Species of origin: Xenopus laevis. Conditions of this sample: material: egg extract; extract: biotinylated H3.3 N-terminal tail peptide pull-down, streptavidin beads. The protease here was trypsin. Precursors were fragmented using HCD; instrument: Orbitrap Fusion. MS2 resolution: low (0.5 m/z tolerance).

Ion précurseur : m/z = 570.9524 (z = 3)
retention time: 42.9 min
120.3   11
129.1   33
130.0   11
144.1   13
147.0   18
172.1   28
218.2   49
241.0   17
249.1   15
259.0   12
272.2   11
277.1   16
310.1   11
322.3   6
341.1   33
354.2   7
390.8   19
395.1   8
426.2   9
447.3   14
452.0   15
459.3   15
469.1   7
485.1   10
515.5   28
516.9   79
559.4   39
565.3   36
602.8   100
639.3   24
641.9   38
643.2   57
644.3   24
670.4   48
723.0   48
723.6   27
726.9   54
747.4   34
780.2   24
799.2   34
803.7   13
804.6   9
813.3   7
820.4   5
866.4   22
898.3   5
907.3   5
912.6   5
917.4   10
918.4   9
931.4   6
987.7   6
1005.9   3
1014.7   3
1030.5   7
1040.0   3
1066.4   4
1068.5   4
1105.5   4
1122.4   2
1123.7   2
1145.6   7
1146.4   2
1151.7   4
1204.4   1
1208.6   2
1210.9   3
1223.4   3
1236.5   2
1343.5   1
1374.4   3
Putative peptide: QYPMEMHIVHINAK
Confidence: toss-up, 40%
Other possibilities: none of these, toss-up, 60%
Annotated peaks: 129.1: y1-H2O, 147.0: y1, 218.2: y2, 341.1: y6^2+, 390.8: b6^2+, 459.3: b7^2+, 515.5: b8^2+, 747.4: b12^2+, 780.2: b6, 917.4: b7, 931.4: y8, 1030.5: b8